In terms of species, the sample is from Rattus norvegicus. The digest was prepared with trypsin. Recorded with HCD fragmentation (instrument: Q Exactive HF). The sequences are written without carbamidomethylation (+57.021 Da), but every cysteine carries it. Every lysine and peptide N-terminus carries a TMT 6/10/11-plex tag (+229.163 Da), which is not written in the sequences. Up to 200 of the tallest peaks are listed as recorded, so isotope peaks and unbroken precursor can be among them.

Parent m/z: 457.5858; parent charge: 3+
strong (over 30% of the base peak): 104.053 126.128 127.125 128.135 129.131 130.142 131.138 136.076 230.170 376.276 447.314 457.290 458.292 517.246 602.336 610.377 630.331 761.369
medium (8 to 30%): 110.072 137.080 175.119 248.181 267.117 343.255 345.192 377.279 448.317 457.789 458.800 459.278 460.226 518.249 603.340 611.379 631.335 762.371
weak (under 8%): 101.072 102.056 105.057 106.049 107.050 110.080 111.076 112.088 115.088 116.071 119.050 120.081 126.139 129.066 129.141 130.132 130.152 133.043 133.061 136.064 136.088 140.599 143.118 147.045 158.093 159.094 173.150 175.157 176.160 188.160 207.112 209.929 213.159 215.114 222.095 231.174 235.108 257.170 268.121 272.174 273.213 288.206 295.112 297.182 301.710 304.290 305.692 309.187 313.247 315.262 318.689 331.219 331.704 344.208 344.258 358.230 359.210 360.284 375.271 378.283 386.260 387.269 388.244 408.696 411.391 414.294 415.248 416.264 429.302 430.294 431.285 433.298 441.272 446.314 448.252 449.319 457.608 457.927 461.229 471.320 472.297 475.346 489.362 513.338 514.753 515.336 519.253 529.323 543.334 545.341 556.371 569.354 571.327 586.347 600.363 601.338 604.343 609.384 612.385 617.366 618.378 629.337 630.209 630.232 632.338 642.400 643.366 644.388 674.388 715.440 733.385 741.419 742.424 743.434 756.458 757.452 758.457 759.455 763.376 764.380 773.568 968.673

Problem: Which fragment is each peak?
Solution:
376.276  y1 +K
447.314  y2 +A
610.377  y3 +Y
305.692  y3^2+
741.419  y4 +M
460.226  b2 +DD
517.246  b3 +G
630.331  b4 +I
761.369  b5 +M
429.302  y2-H2O
297.182  y3-NH3^2+
602.336  a4
207.112  internal YA-CO
235.108  internal YA
267.117  internal MY-CO
295.112  internal MY
104.053  imm. M
136.076  imm. Y
230.170  intact tag
126.128  tag reporter
127.125  tag reporter
128.135  tag reporter
129.131  tag reporter
129.141  tag reporter
130.132  tag reporter
130.142  tag reporter
131.138  tag reporter
105.057  imm. M iso1
137.080  imm. Y iso1
231.174  intact tag iso1
268.121  internal MY-CO iso1
377.279  y1 iso1
378.283  y1 iso2
448.317  y2 iso1
449.319  y2 iso2
461.229  b2 iso1
518.249  b3 iso1
519.253  b3 iso2
603.340  a4 iso1
604.343  a4 iso2
611.379  y3 iso1
612.385  y3 iso2
631.335  b4 iso1
632.338  b4 iso2
742.424  y4 iso1
743.434  y4 iso2
762.371  b5 iso1
763.376  b5 iso2
764.380  b5 iso3

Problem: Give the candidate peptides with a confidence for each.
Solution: DDGIMYAK [0.99]

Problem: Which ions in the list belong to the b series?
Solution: b2, b3, b4 and b5.